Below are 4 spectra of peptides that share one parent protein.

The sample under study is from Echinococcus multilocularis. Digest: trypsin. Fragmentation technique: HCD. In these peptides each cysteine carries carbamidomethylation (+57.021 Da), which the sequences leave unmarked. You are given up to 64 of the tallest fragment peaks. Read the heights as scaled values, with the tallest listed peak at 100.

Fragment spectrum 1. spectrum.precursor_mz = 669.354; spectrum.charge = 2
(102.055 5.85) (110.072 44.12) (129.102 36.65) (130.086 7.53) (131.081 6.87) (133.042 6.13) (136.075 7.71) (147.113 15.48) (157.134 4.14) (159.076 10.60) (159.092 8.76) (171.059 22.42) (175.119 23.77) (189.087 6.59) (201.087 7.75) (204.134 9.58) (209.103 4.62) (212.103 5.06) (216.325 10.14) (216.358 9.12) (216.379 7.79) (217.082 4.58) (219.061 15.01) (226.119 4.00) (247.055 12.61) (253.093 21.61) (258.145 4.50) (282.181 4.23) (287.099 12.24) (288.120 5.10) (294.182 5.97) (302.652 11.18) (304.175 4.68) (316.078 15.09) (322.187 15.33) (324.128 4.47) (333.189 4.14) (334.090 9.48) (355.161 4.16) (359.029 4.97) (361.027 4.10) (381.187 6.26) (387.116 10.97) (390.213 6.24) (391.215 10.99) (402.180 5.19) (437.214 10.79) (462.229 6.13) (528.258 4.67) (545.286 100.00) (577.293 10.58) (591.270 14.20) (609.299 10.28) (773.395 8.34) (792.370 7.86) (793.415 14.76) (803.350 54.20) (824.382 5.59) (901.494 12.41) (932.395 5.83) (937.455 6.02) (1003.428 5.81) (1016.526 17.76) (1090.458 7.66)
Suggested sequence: LAHDKLDPCIR (very strong)
Assignments:
175.119 y1
545.286 y4
773.395 y6
901.494 y7
1016.526 y8
577.293 y9(2+)
322.187 b3
437.214 b4
793.415 b7
528.258 y4-NH3
304.175 b3-H2O
157.134 a2
324.128 int. AHD
381.187 int. HDK
110.072 immonium H
133.042 immonium C(cam)

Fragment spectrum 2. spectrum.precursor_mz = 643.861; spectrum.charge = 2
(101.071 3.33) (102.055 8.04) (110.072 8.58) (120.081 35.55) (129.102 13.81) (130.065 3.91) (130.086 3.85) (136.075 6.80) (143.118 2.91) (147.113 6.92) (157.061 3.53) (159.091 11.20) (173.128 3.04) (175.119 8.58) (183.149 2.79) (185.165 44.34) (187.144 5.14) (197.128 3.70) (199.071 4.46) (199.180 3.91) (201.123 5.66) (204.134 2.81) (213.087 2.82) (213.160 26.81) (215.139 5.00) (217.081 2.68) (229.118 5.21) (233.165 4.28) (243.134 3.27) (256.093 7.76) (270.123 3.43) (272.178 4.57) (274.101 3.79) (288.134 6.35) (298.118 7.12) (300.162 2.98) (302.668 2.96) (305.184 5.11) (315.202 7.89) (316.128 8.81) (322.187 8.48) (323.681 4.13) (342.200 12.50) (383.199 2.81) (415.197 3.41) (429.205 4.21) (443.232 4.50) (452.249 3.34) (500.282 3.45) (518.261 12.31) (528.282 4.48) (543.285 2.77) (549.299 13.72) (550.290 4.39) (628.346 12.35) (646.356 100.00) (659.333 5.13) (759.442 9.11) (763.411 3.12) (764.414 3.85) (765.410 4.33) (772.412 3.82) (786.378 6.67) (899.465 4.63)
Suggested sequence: LVEWIPPFTGK (very strong)
Assignments:
147.113 y1
204.134 y2
305.184 y3
452.249 y4
549.299 y5
646.356 y6
323.681 y6(2+)
759.442 y7
213.160 b2
342.200 b3
528.282 b4
129.102 y1-H2O
130.086 y1-NH3
628.346 y6-H2O
185.165 a2
201.123 int. VE-CO
229.118 int. VE
288.134 int. EW-CO
298.118 int. EW-H2O
316.128 int. EW
415.197 int. VEW
443.232 int. PPFT
102.055 immonium E
120.081 immonium F
159.091 immonium W

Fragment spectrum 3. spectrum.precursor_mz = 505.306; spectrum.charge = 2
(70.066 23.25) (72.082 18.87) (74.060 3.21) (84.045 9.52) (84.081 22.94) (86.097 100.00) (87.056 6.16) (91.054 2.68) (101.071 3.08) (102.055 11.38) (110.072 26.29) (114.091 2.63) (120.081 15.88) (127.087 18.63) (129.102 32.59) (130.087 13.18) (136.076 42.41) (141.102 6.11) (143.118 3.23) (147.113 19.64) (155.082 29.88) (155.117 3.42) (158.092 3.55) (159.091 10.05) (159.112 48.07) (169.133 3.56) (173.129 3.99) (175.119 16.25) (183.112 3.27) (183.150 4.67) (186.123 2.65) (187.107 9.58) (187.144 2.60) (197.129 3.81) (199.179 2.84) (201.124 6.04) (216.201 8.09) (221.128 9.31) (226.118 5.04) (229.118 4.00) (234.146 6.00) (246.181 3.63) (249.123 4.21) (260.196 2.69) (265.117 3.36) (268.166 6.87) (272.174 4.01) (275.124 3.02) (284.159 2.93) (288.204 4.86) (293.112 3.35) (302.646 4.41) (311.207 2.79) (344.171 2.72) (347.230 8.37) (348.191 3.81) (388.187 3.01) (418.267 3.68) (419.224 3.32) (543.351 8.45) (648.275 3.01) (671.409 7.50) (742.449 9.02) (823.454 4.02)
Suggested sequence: GPLAGAPVSLK (very strong)
Assignments:
147.113 y1
260.196 y2
347.230 y3
543.351 y5
671.409 y7
742.449 y8
155.082 b2
268.166 b3
129.102 y1-H2O
130.087 y1-NH3
127.087 a2
159.112 int. VS-CO
169.133 int. PV-CO
173.129 int. SL-CO
183.112 int. SL-H2O
187.107 int. VS
197.129 int. PV
201.124 int. SL
226.118 int. GAP
284.159 int. PVS
70.066 immonium P
72.082 immonium V
84.081 immonium K-NH3
86.097 immonium L/I

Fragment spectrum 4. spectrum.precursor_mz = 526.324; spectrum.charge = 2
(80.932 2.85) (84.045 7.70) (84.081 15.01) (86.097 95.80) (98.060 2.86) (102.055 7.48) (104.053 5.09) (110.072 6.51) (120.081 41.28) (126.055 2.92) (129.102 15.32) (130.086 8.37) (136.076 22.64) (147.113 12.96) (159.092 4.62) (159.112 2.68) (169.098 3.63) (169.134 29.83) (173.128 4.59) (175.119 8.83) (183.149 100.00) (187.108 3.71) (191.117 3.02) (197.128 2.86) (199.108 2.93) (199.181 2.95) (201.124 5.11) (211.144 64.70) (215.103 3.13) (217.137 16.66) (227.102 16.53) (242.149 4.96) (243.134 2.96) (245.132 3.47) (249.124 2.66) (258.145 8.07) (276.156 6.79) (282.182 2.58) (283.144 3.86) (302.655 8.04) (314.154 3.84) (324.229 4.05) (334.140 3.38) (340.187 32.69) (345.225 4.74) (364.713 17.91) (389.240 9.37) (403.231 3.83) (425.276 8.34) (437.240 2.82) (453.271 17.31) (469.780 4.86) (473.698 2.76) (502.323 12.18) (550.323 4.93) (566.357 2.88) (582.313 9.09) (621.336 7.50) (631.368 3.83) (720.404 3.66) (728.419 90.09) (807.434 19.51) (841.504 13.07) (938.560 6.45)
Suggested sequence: LPLPELIEK (very strong)
Assignments:
147.113 y1
276.156 y2
389.240 y3
502.323 y4
631.368 y5
728.419 y6
364.713 y6(2+)
841.504 y7
938.560 y8
469.780 y8(2+)
211.144 b2
324.229 b3
550.323 b5
129.102 y1-H2O
130.086 y1-NH3
258.145 y2-H2O
183.149 a2
199.108 int. PE-CO
227.102 int. PE
243.134 int. EL
340.187 int. LPE
437.240 int. PLPE
453.271 int. LPEL
582.313 int. PELIE
84.045 immonium E-H2O
84.081 immonium K-NH3
86.097 immonium L/I
102.055 immonium E

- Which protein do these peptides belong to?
  Fatty acid amide hydrolase 1 (A0A068YAJ8).

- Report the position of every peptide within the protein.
  LPLPELIEK (76-84), GPLAGAPVSLK (128-138), LVEWIPPFTGK (354-364), LAHDKLDPCIR (386-396).

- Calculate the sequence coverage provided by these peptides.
  They account for 42 of the protein's 602 residues (7%).